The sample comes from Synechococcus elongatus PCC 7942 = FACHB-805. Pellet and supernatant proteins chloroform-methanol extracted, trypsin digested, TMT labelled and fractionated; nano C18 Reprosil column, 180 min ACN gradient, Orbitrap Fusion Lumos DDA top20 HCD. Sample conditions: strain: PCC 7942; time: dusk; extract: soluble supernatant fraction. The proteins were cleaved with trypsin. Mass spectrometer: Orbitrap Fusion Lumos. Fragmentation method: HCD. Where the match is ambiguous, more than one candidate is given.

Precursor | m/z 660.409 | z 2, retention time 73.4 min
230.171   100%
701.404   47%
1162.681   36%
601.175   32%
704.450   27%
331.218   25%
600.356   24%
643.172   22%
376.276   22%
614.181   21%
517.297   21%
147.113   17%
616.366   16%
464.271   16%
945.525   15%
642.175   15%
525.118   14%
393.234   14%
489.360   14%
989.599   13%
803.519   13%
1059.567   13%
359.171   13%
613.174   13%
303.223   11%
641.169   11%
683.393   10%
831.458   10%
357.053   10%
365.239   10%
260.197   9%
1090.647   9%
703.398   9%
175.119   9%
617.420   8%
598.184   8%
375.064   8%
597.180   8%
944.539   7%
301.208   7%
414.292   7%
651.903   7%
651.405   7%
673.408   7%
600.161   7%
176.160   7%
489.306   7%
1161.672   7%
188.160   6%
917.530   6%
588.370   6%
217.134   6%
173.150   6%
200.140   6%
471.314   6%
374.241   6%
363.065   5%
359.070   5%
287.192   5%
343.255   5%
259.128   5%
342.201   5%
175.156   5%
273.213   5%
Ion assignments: intact tag 230.17, y4 704.45, b1 331.22, y1 376.28, b2 517.30, b3 616.37, y2 489.36, y6 989.60, y5 803.52, a1 303.22, b5 831.46, b4 703.40, y3 617.42, b6 944.54, p-18^2 M+1 651.90, p-18^2 651.41, a2 489.31, a3 588.37
Candidates, best first:
  [TMT6plex]-TWVSQLK[TMT6plex] | 99%
Calculated mass: 1318.8015 Da
Intensity explained: 38%
Bond coverage: 6 of 6
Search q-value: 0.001